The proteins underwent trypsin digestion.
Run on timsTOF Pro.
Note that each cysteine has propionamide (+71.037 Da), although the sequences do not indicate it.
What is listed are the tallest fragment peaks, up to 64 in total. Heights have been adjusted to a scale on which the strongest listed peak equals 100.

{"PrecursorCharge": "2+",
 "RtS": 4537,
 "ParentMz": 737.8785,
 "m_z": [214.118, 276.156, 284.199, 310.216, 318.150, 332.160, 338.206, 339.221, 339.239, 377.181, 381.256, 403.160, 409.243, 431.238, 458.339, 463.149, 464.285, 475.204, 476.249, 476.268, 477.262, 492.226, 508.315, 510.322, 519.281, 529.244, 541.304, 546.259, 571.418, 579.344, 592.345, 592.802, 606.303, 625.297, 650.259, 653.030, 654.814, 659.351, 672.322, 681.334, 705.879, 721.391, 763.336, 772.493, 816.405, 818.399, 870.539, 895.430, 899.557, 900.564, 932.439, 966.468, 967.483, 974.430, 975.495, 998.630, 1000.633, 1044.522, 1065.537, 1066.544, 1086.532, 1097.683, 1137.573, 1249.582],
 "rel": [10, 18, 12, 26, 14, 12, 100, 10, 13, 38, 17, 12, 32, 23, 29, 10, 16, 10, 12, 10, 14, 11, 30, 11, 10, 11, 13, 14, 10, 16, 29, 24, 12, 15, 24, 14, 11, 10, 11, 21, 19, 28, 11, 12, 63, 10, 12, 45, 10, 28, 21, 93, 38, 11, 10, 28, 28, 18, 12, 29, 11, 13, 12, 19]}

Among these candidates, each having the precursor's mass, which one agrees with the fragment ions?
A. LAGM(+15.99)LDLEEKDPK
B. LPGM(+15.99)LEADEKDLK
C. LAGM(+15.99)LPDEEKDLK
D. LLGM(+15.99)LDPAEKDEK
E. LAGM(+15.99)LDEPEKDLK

The answer is D. A count of matched b and y ions gives 1 for A, 1 for B, 1 for C, 8 for D and 1 for E.

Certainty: 99%
Peak annotations: y2 +EK 276.156, y4 +KD 519.281, y7 +PAE 816.405, y9 +LD 1044.522, y12++ +LGM(+15.99) 681.334, b3 +LLG 284.199, b4 +M(+15.99) 431.238, b6 +LD 659.351, y12-H2O++ 672.322, b10-H2O 1066.544, precursor-CH4SO++ 705.879